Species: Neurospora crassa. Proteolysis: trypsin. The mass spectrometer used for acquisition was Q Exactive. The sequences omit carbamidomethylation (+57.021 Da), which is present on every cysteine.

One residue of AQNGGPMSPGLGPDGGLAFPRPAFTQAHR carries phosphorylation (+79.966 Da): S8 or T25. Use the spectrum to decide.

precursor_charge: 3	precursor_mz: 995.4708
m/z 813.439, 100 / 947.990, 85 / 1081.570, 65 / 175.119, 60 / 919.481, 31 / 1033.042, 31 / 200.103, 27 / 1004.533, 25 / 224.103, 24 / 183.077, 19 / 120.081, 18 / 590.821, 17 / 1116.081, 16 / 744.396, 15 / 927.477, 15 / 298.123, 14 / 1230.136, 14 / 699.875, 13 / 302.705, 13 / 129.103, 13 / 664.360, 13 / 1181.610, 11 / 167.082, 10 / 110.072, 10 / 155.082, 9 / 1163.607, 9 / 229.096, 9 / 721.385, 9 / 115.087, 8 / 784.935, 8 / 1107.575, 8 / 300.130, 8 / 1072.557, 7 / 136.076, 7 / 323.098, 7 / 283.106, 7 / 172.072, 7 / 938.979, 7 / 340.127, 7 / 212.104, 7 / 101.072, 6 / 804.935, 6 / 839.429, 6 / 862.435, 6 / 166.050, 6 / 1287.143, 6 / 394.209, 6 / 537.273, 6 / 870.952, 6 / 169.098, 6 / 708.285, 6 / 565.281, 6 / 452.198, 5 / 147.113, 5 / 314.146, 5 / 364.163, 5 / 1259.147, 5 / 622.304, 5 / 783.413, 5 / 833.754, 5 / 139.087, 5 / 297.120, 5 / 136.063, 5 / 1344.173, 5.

The site turns out to be S8: AQNGGPMS[+79.9663]PGLGPDGGLAFPRPAFTQAHR. Placement on S8 fits y15++ at 813.439, y18++ at 947.990 and y21++ at 1081.570; placement on T25 does not.

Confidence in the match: 99%
Peak annotations: immonium Q 101.072, immonium H 110.072, immonium F 120.081, int(GP) 155.082, int(PA) 169.098, int(NG) 172.072, y1 175.119, b2-NH3 183.077, b2 200.103, int(GGP) 212.104, int(NGG) 229.096, b3-NH3 297.120, int(QNG) 300.130, b3 314.146, y10++ 590.821, y11++ 664.360, y12++ 699.875, y14++ 784.935, y15++ 813.439, y16-NH3++ 862.435, y16++ 870.952, y17++ 919.481, y8 927.477, y18-H2O++ 938.979, y18++ 947.990, y19++ 1004.533, y20++ 1033.042, y21-H2O++ 1072.557, y21++ 1081.570, y22-H3PO4++ 1116.081, y10-NH3 1163.607, y23-H3PO4++ 1181.610, y24-H3PO4++ 1230.136, y26-H3PO4++ 1287.143, y27-H3PO4++ 1344.173